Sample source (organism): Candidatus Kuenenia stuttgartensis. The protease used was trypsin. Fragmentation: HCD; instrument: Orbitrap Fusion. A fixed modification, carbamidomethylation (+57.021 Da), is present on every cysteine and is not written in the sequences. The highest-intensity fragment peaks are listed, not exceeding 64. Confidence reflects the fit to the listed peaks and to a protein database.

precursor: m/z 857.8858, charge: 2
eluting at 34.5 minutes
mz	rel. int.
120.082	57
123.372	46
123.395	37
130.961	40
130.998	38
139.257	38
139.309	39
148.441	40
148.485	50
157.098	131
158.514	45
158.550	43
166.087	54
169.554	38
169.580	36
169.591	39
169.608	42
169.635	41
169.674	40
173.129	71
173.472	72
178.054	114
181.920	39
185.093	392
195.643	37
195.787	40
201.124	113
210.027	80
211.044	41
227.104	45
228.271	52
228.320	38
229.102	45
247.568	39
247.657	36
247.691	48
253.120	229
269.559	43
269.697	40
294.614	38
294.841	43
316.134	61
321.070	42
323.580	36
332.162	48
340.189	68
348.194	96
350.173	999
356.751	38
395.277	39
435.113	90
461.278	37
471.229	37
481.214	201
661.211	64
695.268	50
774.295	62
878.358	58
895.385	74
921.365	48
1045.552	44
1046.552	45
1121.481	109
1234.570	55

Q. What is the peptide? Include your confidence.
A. TVFICCNPEIMPSF (near certain, 99%)

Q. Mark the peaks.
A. 120.08 [imm. F] | 157.10 [int. PS-CO] | 166.09 [y1] | 173.13 [a2] | 185.09 [int. PS] | 201.12 [b2] | 227.10 [int. PE] | 229.10 [int. MP] | 253.12 [y2] | 316.13 [int. MPS] | 321.07 [int. CC] | 332.16 [y3-H2O] | 340.19 [int. PEI] | 348.19 [b3] | 350.17 [y3] | 435.11 [int. CCN] | 461.28 [b4] | 471.23 [int. PEIM] | 481.21 [y4] | 878.36 [b7-NH3] | 895.39 [b7] | 1121.48 [b9] | 1234.57 [b10]

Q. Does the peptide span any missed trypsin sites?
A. None were missed.